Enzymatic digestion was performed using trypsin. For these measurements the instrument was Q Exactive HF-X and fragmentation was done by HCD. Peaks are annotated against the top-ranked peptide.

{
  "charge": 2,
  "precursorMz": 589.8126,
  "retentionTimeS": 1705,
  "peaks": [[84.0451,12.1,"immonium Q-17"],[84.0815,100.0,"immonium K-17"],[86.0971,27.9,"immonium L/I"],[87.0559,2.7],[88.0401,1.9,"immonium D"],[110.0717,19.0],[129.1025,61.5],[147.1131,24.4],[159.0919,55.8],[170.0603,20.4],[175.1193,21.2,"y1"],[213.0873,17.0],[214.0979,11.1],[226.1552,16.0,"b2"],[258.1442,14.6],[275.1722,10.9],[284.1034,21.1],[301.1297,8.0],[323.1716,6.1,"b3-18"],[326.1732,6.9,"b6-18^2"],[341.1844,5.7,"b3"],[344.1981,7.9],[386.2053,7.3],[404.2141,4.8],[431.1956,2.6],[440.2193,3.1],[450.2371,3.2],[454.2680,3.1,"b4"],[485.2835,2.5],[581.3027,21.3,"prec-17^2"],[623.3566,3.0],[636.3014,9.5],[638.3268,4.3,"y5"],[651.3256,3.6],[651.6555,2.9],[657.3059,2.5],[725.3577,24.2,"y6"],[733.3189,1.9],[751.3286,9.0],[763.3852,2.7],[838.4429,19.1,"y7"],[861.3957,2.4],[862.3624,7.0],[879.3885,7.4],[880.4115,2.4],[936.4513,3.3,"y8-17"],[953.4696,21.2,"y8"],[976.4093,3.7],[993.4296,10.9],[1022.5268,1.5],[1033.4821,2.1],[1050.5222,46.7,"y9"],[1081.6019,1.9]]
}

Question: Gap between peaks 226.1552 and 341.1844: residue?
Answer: Measured gap 115.0292 versus residue mass 115.0269: a match to aspartate (D).

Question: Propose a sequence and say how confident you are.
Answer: KPDISQTSFR (0.99)
Probable co-eluting peptide: WNQDTMEQK, charge 2, m/z 590.26; its peaks: y1 147.1131, y2 275.1722, b2 301.1297, y3 404.2141, y5 636.3014, y6 751.3286, y7 879.3885, y8 993.4296